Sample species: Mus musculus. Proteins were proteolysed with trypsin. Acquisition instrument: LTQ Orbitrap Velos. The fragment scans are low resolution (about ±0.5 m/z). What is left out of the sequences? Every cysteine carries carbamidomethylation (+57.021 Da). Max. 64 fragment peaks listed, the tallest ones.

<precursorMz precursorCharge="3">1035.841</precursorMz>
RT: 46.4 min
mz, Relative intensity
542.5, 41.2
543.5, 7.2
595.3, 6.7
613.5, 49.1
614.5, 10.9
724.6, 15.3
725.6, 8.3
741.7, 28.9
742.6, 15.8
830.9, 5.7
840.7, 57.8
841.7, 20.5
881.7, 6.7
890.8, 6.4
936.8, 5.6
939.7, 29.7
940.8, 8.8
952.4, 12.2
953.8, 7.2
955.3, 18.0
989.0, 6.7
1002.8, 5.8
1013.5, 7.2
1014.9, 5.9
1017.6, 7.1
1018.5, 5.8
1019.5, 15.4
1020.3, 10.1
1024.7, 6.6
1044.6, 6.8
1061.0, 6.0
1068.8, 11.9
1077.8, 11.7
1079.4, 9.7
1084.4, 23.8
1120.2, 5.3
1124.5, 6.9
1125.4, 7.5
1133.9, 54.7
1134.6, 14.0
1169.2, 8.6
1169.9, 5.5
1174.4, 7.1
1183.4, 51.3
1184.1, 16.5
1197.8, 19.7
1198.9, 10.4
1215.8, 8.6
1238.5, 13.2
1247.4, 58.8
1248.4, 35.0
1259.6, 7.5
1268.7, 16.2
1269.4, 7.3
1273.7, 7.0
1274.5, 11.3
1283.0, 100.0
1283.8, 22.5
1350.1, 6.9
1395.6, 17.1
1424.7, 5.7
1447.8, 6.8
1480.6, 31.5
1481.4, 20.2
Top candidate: FMEYPHFPPLSTFGGAEEEVVQAPQGIK [confident]
Matched intensity: 70% | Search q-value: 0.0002 | Protein: LBH domain containing 1 (Lbhd1, A0A087WPA0) | Organism: Mus musculus | Neutral mass: 3104.501 Da
Peak annotations: [(542.5, "y5"), (613.5, "y6 +A"), (741.7, "y7 +Q"), (840.7, "y8 +V"), (939.7, "y9 +V"), (1068.8, "y10 +E"), (1197.8, "y11 +E"), (1077.8, "y21²⁺"), (1350.1, "y25²⁺"), (952.4, "b7"), (1447.8, "b12"), (890.8, "b16²⁺"), (955.3, "b17²⁺ +E"), (1019.5, "b18²⁺ +E"), (1084.4, "b19²⁺ +E"), (1133.9, "b20²⁺ +V"), (1183.4, "b21²⁺ +V"), (1247.4, "b22²⁺ +Q"), (1283.0, "b23²⁺ +A"), (1395.6, "b25²⁺ +PQ"), (1480.6, "b27²⁺ +GI"), (881.7, "b16-H2O²⁺"), (1273.7, "b23-H2O²⁺"), (724.6, "b12²⁺ or y7-NH3"), (543.5, "y5+i"), (614.5, "y6+i"), (742.6, "y7+i"), (841.7, "y8+i"), (940.8, "y9+i"), (1198.9, "y11+i")]